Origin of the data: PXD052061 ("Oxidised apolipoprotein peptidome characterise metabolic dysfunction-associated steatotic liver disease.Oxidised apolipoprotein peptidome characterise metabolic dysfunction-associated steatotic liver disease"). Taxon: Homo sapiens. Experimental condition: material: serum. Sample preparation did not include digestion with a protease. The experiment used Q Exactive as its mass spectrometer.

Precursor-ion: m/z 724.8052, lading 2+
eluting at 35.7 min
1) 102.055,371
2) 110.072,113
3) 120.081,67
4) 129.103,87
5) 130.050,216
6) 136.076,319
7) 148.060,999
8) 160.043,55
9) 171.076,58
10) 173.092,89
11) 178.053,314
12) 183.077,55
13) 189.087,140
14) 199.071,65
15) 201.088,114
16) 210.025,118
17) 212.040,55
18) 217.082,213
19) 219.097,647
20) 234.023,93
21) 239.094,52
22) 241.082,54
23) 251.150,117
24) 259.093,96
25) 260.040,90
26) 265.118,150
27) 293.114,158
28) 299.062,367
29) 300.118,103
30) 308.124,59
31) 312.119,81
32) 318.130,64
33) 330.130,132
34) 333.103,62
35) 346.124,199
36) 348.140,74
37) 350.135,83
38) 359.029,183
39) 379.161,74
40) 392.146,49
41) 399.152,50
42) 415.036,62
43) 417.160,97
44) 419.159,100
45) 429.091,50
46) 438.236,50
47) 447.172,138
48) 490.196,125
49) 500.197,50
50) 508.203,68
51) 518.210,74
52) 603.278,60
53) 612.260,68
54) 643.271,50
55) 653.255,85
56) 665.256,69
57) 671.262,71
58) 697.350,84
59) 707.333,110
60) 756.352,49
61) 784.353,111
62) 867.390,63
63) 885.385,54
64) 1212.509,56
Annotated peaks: 148.060 -> y1 +E, 219.097 -> y2 +A, 348.140 -> y3 +E, 665.256 -> y6 +TSE, 293.114 -> b2 +YE, 350.135 -> b3 +G, 671.262 -> b6 +SYA, 784.353 -> b7 +L, 885.385 -> b8 +T, 130.050 -> y1-18, 201.088 -> y2-18, 330.130 -> y3-18, 419.159 -> b4-18, 653.255 -> b6-18, 867.390 -> b8-18, 1212.509 -> b11-18, 265.118 -> a2, 643.271 -> a6, 756.352 -> a7, 171.076 -> int TS-18, 189.087 -> int TS, 199.071 -> int SE-18, 217.082 -> int SE, 241.082 -> int EE-18, 259.093 -> int EE, 300.118 -> int TSE-18, 308.124 -> int GSY, 318.130 -> int TSE, 346.124 -> int SEE, 379.161 -> int GSYA, 417.160 -> int SEEA, 447.172 -> int TSEE, 102.055 -> E immonium, 136.076 -> Y immonium
Candidate: YEGSYALTSEEAE
Confidence: probable
Also possible: -
Formula: C62H89N13O27
Precursor mass error: -2.2 ppm
Bonds covered: 8 of 12
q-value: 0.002
Neutral mass: 1447.596 Da